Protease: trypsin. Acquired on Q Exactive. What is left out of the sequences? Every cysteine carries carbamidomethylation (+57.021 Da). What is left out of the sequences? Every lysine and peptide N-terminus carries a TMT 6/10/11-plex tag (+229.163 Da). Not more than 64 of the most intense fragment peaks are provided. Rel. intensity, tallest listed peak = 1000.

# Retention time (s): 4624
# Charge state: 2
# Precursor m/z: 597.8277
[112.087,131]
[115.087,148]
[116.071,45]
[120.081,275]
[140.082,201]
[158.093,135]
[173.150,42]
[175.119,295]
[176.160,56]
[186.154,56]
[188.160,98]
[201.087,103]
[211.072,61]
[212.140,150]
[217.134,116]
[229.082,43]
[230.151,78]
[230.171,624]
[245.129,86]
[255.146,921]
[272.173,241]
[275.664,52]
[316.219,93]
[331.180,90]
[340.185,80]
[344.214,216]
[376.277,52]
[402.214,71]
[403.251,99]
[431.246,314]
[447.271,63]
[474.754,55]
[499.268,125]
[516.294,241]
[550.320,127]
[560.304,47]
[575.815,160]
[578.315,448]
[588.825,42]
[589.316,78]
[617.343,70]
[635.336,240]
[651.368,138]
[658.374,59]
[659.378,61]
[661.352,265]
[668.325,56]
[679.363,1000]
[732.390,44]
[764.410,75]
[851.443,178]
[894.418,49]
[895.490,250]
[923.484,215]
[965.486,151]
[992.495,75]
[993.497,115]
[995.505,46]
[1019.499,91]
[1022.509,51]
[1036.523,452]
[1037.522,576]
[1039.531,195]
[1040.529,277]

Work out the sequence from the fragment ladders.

The precursor, m/z 597.8277 with charge state 2+, has neutral mass 1193.641 Da.

The y series goes from the C-terminus, and its starting value is water plus a proton (19.018):
y1 175.119: +156.101 = R
y2 272.173: +97.054 = P
y4 516.294: +244.121 = perhaps F + P, or L/I + M (order unknown)
y5 617.343: +101.049 = T
y6 764.410: +147.067 = F
y7 851.443: +87.033 = S
Difference between MH+ and the last y ion: 343.21 = N with the terminal +229.16

For the b series, read from the N-terminus and start from a proton (1.007):
b1 344.214: +343.207 = N with the terminal +229.16
b2 431.246: +87.032 = S
b3 578.315: +147.069 = F
b4 679.363: +101.048 = T
b6 923.484: +244.121 = perhaps F + P, or L/I + M (order unknown)
The gap from the last b ion to the whole peptide (MH+, less water) is 253.15, which corresponds to perhaps P + R (order unknown)

That gives NSFT[244.121]PR; these steps do not settle the rest.

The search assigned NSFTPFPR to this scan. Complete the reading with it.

244.121 = PF (calculated 244.121)
Peptide mass: 1193.640 Da (calculated).

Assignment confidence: firm
Fragment matches: 175.119 y1, 272.173 y2, 516.294 y4, 617.343 y5, 764.410 y6, 851.443 y7, 344.214 b1, 431.246 b2, 578.315 b3, 679.363 b4, 923.484 b6, 158.093 y1-NH3, 255.146 y2-NH3, 402.214 y3-NH3, 499.268 y4-NH3, 560.304 b3-H2O, 661.352 b4-H2O, 316.219 a1, 403.251 a2, 550.320 a3, 651.368 a4, 895.490 a6, 588.825 precursor-H2O²⁺, 589.316 precursor-NH3²⁺, 217.134 internal-PF-CO, 245.129 internal-PF, 112.087 imm(R-NH3), 120.081 imm(F), 230.171 whole tag